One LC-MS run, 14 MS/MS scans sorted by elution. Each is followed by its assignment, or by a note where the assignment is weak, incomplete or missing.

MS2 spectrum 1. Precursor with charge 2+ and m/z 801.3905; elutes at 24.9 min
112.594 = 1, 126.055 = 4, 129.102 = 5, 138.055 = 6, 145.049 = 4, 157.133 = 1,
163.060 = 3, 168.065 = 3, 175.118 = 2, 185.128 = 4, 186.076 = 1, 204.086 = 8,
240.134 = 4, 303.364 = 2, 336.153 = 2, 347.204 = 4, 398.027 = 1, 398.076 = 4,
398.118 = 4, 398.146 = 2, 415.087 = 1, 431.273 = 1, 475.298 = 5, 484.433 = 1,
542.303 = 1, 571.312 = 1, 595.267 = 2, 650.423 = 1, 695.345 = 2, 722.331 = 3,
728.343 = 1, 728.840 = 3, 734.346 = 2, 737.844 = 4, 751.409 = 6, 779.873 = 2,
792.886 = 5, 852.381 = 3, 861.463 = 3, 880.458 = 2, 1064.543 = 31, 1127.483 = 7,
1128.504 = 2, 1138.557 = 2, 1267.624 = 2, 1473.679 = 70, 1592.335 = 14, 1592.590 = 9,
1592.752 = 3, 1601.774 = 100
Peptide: LAEKEEEFEATRK + a sodium ion in place of a proton (+21.982 Da) (site open)
Certainty: 40%
Fragment matches: 129.102: y1-H2O | 157.133: a2 | 185.128: b2 | 336.153: b3 | 475.298: y4 | 722.331: b6 | 728.343: b12^2 | 751.409: y6 | 792.886: precursor-NH3^2 | 880.458: y7 | 1127.483: b9 | 1601.774: precursor

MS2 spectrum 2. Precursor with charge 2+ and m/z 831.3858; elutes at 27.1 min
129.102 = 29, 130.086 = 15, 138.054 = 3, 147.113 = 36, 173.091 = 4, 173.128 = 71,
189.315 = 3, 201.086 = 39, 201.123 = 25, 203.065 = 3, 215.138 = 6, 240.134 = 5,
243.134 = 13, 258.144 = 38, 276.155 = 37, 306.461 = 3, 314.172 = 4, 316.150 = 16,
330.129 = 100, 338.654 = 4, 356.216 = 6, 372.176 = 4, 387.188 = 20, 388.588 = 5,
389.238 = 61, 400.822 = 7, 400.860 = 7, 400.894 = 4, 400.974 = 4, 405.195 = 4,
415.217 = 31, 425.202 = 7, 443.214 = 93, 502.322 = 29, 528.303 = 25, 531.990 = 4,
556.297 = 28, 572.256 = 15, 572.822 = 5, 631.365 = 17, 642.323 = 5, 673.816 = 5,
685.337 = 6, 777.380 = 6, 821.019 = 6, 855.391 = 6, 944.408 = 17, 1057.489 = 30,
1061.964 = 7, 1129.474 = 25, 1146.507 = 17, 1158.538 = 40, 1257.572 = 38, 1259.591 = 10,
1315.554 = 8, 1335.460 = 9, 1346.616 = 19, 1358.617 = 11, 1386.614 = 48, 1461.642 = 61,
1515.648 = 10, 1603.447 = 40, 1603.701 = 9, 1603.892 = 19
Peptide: no peptide assigned

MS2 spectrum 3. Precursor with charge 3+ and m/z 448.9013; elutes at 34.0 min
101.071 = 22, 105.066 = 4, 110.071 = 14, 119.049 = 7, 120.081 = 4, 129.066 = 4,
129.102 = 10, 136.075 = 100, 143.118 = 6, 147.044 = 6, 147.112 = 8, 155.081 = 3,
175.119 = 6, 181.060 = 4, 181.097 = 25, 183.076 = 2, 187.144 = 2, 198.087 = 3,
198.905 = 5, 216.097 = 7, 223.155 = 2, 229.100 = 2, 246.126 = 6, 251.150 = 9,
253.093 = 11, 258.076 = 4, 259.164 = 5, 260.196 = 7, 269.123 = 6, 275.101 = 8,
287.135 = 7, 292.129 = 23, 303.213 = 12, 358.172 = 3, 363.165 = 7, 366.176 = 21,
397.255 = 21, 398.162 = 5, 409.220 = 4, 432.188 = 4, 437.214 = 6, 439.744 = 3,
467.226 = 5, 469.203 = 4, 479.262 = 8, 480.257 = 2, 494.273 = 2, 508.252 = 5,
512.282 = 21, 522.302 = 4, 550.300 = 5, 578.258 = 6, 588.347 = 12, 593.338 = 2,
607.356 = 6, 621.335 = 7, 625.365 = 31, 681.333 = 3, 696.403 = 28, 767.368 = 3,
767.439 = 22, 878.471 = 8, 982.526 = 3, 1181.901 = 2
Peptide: YQASQAALN(+0.98)HLK
Certainty: 99%
Formula: C59H93N17O19
Monoisotopic mass: 1343.6834 Da
Bonds covered: 9 of 11
Fragment matches: 101.071: immonium Q | 110.071: immonium H | 129.102: y1-H2O | 136.075: immonium Y | 147.112: y1 | 198.087: int. SQ-H2O | 216.097: int. SQ | 223.155: int. HL-CO | 251.150: int. HL | 253.093: int. N(+0.98)H | 260.196: y2 | 269.123: int. QAS-H2O | 275.101: b2-NH3 | 287.135: int. QAS | 292.129: b2 | 358.172: int. ASQA | 363.165: b3 | 366.176: int. LN(+0.98)H | 397.255: y3 | 432.188: b4-H2O | 437.214: int. ALN(+0.98)H | 479.262: int. LN(+0.98)HL | 494.273: y4-H2O | 512.282: y4 | 578.258: b5 | 625.365: y5 | 696.403: y6 | 767.439: y7 | 878.471: y8-NH3 | 982.526: y9

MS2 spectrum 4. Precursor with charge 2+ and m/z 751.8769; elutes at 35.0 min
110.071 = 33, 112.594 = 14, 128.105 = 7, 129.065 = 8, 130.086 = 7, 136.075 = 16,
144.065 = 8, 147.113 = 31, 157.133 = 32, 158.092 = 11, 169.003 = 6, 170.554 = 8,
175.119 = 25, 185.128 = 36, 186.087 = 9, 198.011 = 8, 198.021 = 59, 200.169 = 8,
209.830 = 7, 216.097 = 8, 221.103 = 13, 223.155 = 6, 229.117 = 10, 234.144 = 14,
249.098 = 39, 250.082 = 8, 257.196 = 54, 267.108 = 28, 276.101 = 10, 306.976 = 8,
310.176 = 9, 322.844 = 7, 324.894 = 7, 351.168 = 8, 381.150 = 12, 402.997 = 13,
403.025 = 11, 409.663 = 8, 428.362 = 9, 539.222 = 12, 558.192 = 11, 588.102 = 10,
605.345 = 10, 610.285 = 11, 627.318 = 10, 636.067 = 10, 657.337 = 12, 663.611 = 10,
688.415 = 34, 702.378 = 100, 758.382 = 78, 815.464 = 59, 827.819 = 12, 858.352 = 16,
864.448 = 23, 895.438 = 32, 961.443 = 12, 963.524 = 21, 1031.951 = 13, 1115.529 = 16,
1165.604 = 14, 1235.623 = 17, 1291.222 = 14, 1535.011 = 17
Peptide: EHNSAVIAVSMESK via the M+1 peak
Certainty: 60%
Fragment matches: 110.071: immonium H | 130.086: y1-NH3 | 147.113: y1 | 234.144: y2 | 249.098: b2-H2O | 267.108: b2 | 381.150: b3 | 539.222: b5 | 864.448: y8 | 963.524: y9 | 1235.623: y12

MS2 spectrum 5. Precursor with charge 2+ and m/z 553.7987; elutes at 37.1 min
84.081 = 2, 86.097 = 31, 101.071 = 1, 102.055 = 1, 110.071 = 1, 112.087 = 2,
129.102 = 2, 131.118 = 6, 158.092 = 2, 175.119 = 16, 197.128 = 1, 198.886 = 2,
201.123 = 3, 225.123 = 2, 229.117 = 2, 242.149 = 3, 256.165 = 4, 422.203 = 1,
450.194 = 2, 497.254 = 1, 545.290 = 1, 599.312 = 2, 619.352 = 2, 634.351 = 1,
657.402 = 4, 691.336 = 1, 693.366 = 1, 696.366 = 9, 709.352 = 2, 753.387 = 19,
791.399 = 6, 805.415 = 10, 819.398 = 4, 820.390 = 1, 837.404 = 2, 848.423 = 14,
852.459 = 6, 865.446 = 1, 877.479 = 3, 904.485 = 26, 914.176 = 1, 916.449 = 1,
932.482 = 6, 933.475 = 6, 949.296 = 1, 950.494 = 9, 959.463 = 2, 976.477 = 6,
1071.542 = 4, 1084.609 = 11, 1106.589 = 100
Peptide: LQGELQQLR with a sodium ion in place of a proton (+21.982 Da) (unlocalised)
Certainty: 90%
Fragment matches: 86.097: immonium L/I | 101.071: immonium Q | 112.087: immonium R-NH3 | 158.092: y1-NH3 | 175.119: y1 | 225.123: b2-NH3 | 242.149: b2 | 422.203: a4 | 450.194: b4 | 497.254: y8^2 | 545.290: precursor-NH3^2 | 657.402: y5 | 691.336: b6 | 791.399: y6-NH3 | 819.398: b7 | 848.423: y7-NH3 | 865.446: y7 | 904.485: a8 | 932.482: b8 | 976.477: y8-NH3 | 1106.589: precursor

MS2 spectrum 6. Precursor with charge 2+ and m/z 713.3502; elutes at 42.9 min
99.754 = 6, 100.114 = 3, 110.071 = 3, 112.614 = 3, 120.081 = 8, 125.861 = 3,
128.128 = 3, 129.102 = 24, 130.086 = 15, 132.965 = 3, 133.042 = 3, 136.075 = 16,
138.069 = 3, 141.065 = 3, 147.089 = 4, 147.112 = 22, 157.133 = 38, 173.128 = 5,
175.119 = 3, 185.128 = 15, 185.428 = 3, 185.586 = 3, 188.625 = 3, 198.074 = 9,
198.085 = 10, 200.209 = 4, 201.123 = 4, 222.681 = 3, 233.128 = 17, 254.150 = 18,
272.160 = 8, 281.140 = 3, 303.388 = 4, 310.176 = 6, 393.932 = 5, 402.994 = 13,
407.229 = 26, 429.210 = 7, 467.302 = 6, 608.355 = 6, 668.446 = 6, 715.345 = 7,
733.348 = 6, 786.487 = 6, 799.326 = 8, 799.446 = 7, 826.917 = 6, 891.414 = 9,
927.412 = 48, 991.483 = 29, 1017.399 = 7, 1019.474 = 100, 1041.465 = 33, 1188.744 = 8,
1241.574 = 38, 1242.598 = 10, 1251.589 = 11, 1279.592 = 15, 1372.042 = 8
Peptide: AISLNPDSAQPYK and a sodium ion in place of a proton (+21.982 Da), position not fixed by the fragments
Certainty: 90%
Protein's organism: Schistosoma mansoni
Fragment matches: 129.102: y1-H2O | 130.086: y1-NH3 | 136.075: immonium Y | 147.112: y1 | 157.133: a2 | 173.128: int. IS-CO | 185.128: b2 | 201.123: int. IS | 254.150: b3-H2O | 272.160: b3 | 310.176: y2 | 407.229: y3 | 733.348: b7 | 891.414: b9 | 927.412: y8 | 991.483: a10 | 1019.474: b10 | 1041.465: y9 | 1241.574: y11 | 1251.589: a12 | 1279.592: b12

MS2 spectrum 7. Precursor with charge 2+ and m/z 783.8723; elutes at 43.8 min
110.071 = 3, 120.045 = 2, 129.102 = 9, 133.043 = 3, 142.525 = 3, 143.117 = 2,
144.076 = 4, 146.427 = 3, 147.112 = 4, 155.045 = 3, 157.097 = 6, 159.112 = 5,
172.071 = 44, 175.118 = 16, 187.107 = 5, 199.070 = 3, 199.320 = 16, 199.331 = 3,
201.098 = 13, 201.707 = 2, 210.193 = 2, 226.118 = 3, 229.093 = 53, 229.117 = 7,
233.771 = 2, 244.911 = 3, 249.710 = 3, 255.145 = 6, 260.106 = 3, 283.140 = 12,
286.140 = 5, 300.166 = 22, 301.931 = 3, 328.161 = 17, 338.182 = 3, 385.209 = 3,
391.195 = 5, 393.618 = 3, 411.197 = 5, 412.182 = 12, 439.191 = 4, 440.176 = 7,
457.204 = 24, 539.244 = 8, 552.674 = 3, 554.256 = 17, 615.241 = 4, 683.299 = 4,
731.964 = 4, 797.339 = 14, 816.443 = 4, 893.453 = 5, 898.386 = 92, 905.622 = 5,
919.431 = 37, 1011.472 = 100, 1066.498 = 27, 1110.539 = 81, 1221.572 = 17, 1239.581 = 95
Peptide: (+57.02)-GGGVEVITNEYSER
Certainty: 55%
Fragment matches: 129.102: int. GV-CO | 144.076: a2 | 157.097: int. GV | 172.071: b2 | 175.118: y1 | 201.098: a3 | 229.093: b3 | 229.117: int. VE | 286.140: int. GVE | 300.166: a4 | 328.161: b4 | 385.209: int. GVEV | 391.195: y3 | 439.191: b5-H2O | 457.204: b5 | 554.256: y4 | 683.299: y5 | 797.339: y6 | 898.386: y7 | 1011.472: y8 | 1110.539: y9 | 1221.572: y10-H2O | 1239.581: y10

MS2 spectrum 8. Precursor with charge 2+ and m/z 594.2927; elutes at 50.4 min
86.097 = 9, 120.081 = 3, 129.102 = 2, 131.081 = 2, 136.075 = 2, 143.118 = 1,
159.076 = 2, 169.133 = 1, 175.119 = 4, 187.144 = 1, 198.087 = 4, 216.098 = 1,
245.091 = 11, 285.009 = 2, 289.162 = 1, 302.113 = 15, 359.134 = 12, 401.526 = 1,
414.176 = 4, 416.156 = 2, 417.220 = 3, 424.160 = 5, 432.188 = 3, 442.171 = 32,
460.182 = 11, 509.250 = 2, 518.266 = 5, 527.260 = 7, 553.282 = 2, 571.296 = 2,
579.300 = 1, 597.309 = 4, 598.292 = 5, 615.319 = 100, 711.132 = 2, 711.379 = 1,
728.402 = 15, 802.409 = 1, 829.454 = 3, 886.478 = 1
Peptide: FN(-17.03)GGTLPTGANR
Certainty: 75%
Fragment matches: 86.097: immonium L/I | 120.081: immonium F | 131.081: int. GT-CO | 159.076: int. GT | 175.119: y1 | 198.087: int. GGT-H2O | 216.098: int. GGT | 245.091: b2 | 289.162: y2 | 302.113: b3 | 359.134: b4 | 417.220: y4 | 432.188: a5 | 442.171: b5-H2O | 460.182: b5 | 518.266: y5 | 597.309: y6-H2O | 598.292: y6-NH3 | 615.319: y6 | 711.379: y7-NH3 | 728.402: y7 | 829.454: y8 | 886.478: y9

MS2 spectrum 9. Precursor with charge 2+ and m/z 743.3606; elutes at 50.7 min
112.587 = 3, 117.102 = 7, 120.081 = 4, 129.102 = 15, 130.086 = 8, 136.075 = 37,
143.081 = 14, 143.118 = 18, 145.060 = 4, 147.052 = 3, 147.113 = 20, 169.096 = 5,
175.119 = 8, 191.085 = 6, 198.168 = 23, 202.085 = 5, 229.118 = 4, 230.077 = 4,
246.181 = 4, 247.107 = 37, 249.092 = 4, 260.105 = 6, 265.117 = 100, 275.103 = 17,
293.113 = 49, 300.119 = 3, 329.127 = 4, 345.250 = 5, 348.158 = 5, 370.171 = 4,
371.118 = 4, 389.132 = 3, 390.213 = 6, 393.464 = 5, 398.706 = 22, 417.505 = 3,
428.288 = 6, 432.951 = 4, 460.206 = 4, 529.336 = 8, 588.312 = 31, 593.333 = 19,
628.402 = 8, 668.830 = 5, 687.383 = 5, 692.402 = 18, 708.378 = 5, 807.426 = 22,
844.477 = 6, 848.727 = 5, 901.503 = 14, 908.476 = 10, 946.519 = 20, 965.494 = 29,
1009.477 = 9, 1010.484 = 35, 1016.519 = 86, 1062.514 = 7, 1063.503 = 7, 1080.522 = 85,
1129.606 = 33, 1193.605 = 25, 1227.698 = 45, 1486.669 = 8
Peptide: EYLN(+0.98)GTDVTM(+15.99)VVK
Certainty: 90%
Formula: C64H104N14O24S
Monoisotopic mass: 1484.7069 Da
Bonds covered: 10 of 12
Protein's organism: Schistosoma mansoni
Fragment matches: 129.102: y1-H2O | 130.086: y1-NH3 | 136.075: immonium Y | 147.113: y1 | 229.118: int. LN(+0.98) | 246.181: y2 | 249.092: int. TM(+15.99) | 265.117: a2 | 275.103: b2-H2O | 293.113: b2 | 345.250: y3 | 348.158: int. VTM(+15.99) | 389.132: int. N(+0.98)GTD | 428.288: y4-CH4SO | 529.336: y5-CH4SO | 593.333: y5 | 628.402: y6-CH4SO | 692.402: y6 | 807.426: y7 | 844.477: y8-CH4SO | 901.503: y9-CH4SO | 908.476: y8 | 965.494: y9 | 1016.519: y10-CH4SO | 1062.514: y10-H2O | 1063.503: y10-NH3 | 1080.522: y10 | 1129.606: y11-CH4SO | 1193.605: y11

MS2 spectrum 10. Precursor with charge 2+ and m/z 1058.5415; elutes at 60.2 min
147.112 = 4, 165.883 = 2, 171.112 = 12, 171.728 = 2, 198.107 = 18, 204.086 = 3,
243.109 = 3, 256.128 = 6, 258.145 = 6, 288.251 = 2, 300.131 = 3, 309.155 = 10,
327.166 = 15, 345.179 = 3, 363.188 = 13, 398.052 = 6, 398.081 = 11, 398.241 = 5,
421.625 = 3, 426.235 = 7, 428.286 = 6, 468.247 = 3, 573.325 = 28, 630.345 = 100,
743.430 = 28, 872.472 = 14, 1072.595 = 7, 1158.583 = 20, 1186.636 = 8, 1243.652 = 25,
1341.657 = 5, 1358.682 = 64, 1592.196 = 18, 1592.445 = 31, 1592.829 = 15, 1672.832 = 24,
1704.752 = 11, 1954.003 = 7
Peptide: AVSSVSNLN(+0.98)GNSLEIGPLSEK
Certainty: 90%
Formula: C89H150N24O35
Monoisotopic mass: 2115.0695 Da
Bonds covered: 14 of 20
Protein's organism: Schistosoma mansoni
Fragment matches: 147.112: y1 | 171.112: b2 | 258.145: b3 | 327.166: b4-H2O | 345.179: b4 | 363.188: y3 | 426.235: b5-H2O | 573.325: y5 | 630.345: y6 | 743.430: y7 | 872.472: y8 | 1072.595: y10 | 1186.636: y11 | 1243.652: y12 | 1341.657: y13-NH3 | 1358.682: y13 | 1672.832: y16

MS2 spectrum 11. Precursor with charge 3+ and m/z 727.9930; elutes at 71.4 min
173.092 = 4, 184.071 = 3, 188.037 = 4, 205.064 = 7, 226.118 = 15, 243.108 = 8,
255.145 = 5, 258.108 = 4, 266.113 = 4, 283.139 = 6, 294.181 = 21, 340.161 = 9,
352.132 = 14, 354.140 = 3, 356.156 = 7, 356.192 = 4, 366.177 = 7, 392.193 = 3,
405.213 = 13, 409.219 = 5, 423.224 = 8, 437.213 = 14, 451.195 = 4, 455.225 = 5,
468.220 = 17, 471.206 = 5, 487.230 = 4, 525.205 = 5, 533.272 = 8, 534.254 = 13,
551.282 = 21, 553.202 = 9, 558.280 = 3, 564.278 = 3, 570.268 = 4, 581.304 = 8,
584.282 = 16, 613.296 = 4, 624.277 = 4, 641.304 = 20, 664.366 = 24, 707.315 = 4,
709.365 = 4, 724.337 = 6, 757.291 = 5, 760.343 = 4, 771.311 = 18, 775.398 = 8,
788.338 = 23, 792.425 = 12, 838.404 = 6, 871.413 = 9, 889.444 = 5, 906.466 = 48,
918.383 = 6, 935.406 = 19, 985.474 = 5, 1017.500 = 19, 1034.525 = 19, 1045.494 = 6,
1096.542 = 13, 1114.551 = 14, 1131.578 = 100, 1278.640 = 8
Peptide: ATS(+79.97)NVFGM(+15.99)FPQNQIQEFK
Certainty: 95%
Formula: C94H141N24O32PS
Monoisotopic mass: 2180.9602 Da
Bonds covered: 12 of 17
Protein's organism: Schistosoma mansoni
Fragment matches: 173.092: b2 | 205.064: int. GM(+15.99) | 226.118: int. PQ | 243.108: int. QN | 258.108: int. QE | 294.181: y2 | 340.161: int. PQN | 352.132: int. FGM(+15.99) | 356.156: b4-H3PO4 | 356.192: int. NQI | 405.213: y3-H2O | 423.224: y3 | 455.225: b5-H3PO4 | 468.220: int. PQNQ | 487.230: int. FPQN | 525.205: a5 | 533.272: y4-H2O | 534.254: y4-NH3 | 551.282: y4 | 553.202: b5 | 581.304: int. PQNQI | 664.366: y5 | 709.365: int. PQNQIQ | 757.291: b7 | 775.398: y6-NH3 | 792.425: y6 | 889.444: y7-NH3 | 906.466: y7 | 1017.500: y8-NH3 | 1034.525: y8 | 1114.551: y9-NH3 | 1131.578: y9 | 1278.640: y10

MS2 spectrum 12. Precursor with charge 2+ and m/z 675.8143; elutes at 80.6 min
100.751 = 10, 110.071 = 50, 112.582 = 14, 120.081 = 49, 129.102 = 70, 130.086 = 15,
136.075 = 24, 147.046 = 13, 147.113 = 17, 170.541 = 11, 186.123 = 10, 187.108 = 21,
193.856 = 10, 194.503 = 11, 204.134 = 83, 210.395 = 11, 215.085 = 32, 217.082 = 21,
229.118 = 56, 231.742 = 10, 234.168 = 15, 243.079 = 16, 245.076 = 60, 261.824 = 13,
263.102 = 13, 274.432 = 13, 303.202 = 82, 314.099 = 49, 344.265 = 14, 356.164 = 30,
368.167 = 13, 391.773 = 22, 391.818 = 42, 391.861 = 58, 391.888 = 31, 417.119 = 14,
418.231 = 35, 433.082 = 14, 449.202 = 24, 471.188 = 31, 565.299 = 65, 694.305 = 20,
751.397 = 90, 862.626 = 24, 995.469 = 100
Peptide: C(+39.99)VIDESVFDVGK
Certainty: 75%
Fragment matches: 120.081: immonium F | 129.102: y1-H2O | 130.086: y1-NH3 | 147.113: y1 | 186.123: y2-H2O | 187.108: y2-NH3 | 204.134: y2 | 215.085: a2 | 217.082: int. ES | 229.118: int. ID | 243.079: b2 | 245.076: int. DE | 263.102: int. FD | 303.202: y3 | 356.164: b3 | 418.231: y4 | 449.202: int. SVFD | 471.188: b4 | 565.299: y5 | 751.397: y7 | 995.469: y9

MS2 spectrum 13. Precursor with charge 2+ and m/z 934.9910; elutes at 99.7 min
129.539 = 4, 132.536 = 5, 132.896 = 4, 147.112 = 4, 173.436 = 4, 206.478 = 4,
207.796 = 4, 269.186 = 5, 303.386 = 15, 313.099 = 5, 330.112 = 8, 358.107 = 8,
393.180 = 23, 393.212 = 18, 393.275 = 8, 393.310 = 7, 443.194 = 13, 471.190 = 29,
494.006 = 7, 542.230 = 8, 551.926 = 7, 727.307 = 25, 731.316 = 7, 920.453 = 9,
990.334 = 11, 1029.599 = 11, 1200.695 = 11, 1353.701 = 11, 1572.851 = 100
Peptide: C(+39.99)DVIAQGIVAAATELNIK
Certainty: 40%
Fragment matches: 147.112: y1 | 330.112: a3 | 358.107: b3 | 443.194: a4 | 471.190: b4 | 542.230: b5 | 727.307: b7 | 1029.599: y10

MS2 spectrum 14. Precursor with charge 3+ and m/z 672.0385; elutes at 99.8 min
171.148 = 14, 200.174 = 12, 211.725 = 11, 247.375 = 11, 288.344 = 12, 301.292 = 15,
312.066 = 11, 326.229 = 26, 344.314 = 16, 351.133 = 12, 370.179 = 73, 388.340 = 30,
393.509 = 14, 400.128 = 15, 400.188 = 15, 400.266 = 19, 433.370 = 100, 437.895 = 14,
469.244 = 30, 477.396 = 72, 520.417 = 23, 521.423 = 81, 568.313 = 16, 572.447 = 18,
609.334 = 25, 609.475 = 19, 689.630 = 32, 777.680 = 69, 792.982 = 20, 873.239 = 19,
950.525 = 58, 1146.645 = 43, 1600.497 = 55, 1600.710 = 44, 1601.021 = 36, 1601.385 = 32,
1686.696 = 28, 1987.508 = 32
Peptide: C(+39.99)IIVVVSNPVDILTYVAR
Certainty: 40%
Fragment matches: 370.179: b3 | 469.244: b4 | 568.313: b5 | 609.334: y5 | 950.525: y8 | 1146.645: y10

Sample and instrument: Organism(s): Schistosoma mansoni. The peptides result from digestion with trypsin. Mass spectrometer used: Q Exactive HF.